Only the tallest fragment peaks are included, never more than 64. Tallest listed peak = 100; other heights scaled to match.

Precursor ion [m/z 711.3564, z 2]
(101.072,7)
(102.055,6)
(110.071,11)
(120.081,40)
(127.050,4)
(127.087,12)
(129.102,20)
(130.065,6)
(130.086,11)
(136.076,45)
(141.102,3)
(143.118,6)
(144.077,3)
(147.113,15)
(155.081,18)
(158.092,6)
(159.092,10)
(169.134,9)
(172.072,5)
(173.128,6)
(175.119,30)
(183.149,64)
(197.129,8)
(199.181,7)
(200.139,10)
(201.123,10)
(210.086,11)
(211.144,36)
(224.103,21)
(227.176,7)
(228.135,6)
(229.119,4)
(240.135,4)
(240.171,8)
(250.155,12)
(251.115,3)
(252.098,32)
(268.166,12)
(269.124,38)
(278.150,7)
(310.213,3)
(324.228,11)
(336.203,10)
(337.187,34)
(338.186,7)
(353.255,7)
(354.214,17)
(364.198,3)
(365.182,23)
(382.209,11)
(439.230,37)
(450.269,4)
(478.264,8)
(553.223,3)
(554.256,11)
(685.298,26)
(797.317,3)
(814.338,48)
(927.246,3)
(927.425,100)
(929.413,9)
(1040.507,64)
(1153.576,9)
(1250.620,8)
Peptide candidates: {"NGPLILEMDTYR": "possible, 50%", "NGPIILEMDTYR": "possible, 50%"}
The sequence fits with Ile and with Leu.
Ion assignments for the leading candidate:
E immonium	102.055
GP-CO internal	127.087
Y immonium	136.076
a2	144.077
GP internal	155.081
y1-NH3	158.092
b2	172.072
y1	175.119
PL-CO internal	183.149
LI-CO internal	199.181
PL internal	211.144
LI internal	227.176
b3-H2O	251.115
b3-NH3	252.098
GPL internal	268.166
b3	269.124
PLI internal	324.228
y2	338.186
a4	354.214
b4-H2O	364.198
b4-NH3	365.182
b4	382.209
y3	439.230
b5-NH3	478.264
y4	554.256
y5	685.298
y6-NH3	797.317
y6	814.338
y7	927.425
y8	1040.507

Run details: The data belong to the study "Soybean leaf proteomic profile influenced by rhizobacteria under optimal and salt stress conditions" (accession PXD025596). The sample is from Glycine max. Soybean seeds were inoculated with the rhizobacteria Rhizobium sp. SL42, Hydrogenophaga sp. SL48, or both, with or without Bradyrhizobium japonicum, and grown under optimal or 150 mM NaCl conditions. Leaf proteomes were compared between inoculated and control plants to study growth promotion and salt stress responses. Sample conditions: material: leaf; setting: growth chamber, vermiculite; time: 28 days after planting. The enzyme used for digestion was trypsin. Acquired on Q Exactive HF.